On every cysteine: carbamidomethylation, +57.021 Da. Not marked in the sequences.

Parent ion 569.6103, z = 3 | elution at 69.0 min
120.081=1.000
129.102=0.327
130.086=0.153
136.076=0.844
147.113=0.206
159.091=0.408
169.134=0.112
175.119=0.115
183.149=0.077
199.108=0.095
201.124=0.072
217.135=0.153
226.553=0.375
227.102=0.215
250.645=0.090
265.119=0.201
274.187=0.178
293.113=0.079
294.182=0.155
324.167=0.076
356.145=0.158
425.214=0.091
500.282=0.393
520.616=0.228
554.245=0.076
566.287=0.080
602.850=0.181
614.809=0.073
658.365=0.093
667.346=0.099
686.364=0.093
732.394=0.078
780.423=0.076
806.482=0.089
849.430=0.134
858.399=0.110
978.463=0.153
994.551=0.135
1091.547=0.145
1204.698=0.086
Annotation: 175.119 y1 +R | 274.187 y2 +V | 500.282 y4 +PE | 250.645 y4^2 | 686.364 y5 +W | 849.430 y6 +Y | 425.214 y6^2 | 978.463 y7 +E | 1091.547 y8 +L | 614.809 y9^2 +H | 293.113 b2 +YE | 858.399 b7 | 265.119 a2 | 199.108 int(PE-CO) | 227.102 int(PE) | 324.167 int(SVH) | 136.076 Imm-Y | 159.091 Imm-W
ID: YESVHLEYWPEVR
P(correct): 99%
Lower-ranked matches: none in contention
Monoisotopic mass: 1705.8100 Da | Bonds covered: 9 of 12 | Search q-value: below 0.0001 | Protein match: Isoleucine--tRNA ligase (ileS, Q9XDB4) | Neutral mass: 1705.809 Da | Order taken from the database: Y1-E2, S3-V4, P10-E11

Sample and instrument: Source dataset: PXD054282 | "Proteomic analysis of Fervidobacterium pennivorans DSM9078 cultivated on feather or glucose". Sample organism: Fervidobacterium pennivorans DSM 9078. Experimental condition: strain: DSM 9078; genome: CP003260. The digest was prepared with trypsin. Which instrument? Orbitrap Exploris 480.